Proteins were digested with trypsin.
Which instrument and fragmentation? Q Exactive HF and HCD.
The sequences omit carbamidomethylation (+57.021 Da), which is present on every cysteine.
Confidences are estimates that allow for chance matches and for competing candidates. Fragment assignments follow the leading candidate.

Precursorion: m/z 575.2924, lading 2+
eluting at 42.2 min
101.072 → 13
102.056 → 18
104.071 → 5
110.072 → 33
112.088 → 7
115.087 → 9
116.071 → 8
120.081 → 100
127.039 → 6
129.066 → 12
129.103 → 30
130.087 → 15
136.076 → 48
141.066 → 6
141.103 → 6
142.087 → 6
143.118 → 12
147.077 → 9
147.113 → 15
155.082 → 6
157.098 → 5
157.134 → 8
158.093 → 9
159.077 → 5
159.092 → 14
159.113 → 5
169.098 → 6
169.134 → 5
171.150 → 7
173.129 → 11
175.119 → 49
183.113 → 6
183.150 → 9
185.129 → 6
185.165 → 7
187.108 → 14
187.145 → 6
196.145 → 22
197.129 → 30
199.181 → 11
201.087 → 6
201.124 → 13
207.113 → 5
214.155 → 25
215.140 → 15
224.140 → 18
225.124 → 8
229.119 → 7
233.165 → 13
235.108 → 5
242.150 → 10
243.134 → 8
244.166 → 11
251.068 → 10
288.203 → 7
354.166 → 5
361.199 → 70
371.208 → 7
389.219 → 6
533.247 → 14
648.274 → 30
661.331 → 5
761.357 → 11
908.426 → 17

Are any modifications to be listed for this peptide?
No, there is none to report.

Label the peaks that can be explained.
y1 175.119; y2 361.199; y4 533.247; y5 648.274; y6 761.357; y7 908.426; b2 242.150; b3 389.219; y1-NH3 158.093; b2-H2O 224.140; b2-NH3 225.124; b3-H2O 371.208; a1 101.072; a2 214.155; int. ID-CO 201.124; int. ID 229.119; imm. R-NH3 112.088; imm. F 120.081; imm. W 159.092

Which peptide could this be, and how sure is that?
QLFIDGDWR [confident]

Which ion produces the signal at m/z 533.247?
m/z 533.247 = y4; the last 4 residues (GDWR), charge 1+.

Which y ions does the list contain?
y1, y2, y4, y5, y6 and y7.

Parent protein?
betaine-aldehyde dehydrogenase (CFC21_094390, A0A9R1MWC7, Triticum aestivum), residues 11 to 19; the same sequence is also encoded elsewhere (other genes: 3).

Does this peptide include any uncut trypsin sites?
No, none.